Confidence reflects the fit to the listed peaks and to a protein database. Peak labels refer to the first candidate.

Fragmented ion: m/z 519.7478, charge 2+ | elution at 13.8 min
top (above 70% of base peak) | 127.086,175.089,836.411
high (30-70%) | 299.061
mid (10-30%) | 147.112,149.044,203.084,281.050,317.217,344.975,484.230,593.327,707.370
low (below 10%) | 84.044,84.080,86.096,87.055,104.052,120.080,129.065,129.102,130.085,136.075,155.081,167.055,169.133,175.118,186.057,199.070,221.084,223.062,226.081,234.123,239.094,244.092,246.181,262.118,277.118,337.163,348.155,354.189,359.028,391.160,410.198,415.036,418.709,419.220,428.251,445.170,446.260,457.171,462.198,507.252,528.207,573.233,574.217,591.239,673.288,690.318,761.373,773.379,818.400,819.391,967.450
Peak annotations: y1 147.112; y2 246.181; y3 317.217; y4 446.260; y5 593.327; y6 707.370; y6²⁺ 354.189; y7 836.411; y7²⁺ 418.709; y8 967.450; y8²⁺ 484.230; b2 203.084; y1-H2O 129.102; y1-NH3 130.085; y4-H2O 428.251; y7-H2O 818.400; y7-NH3 819.391; y7-NH3²⁺ 410.198; a2 175.089; internal-EN-H2O 226.081; internal-NF-CO 234.123; internal-EN 244.092; internal-NF 262.118; internal-FE 277.118; internal-FEA 348.155; internal-ENF 391.160; internal-NFEA 462.198; immonium E-H2O 84.044; immonium K-NH3 84.080; immonium N 87.055; immonium M 104.052; immonium F 120.080
Leading candidate: AMENFEAVK, 0.99
Calculated monoisotopic mass: 1037.4852 Da; Precursor mass error: -4.0 ppm; Share of listed intensity explained: 55%; Bond coverage: 8 of 8; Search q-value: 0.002; Residues the ladder does not order: none

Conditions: Species of origin: Methanococcus maripaludis. Experimental condition: material: Strep-Tactin affinity-purified protein complexes. Enzymatic digestion was performed using trypsin. Mass spectrometer used: Orbitrap Fusion Lumos.